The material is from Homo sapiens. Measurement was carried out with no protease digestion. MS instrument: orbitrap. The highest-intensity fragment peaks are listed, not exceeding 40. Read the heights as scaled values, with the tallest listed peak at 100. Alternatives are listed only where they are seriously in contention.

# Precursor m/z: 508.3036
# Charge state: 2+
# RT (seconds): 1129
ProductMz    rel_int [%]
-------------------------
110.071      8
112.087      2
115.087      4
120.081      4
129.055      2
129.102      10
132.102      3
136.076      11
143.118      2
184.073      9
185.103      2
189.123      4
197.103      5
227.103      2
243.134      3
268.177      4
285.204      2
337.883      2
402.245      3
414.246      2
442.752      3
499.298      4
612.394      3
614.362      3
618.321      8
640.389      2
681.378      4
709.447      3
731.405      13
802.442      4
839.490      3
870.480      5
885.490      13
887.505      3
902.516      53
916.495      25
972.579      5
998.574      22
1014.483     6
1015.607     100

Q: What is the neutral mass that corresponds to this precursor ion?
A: Using (m/z − 1.00728) × 2, the mass is 1014.593 Da.

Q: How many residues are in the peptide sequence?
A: Residues: 9.

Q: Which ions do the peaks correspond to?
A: 1015.607 parent, 731.405 y7, 618.321 y6, 870.480 y8-17, 268.177 b2-17, 499.298 parent-18^2+, 189.123 y2, 614.362 b5, 402.245 y4, 887.505 y8, 132.102 y1, 442.752 b8^2+, 285.204 b2, 112.087 imm R-17, 414.246 b7^2+

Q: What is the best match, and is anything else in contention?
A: KRLSEGRGL (confident, 99%)

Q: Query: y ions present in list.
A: y1, y2, y4, y6, y7 and y8.

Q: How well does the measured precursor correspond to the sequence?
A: Error -0.8 ppm vs. calculated m/z 508.3040.

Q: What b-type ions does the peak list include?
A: b2, b5, b7 and b8.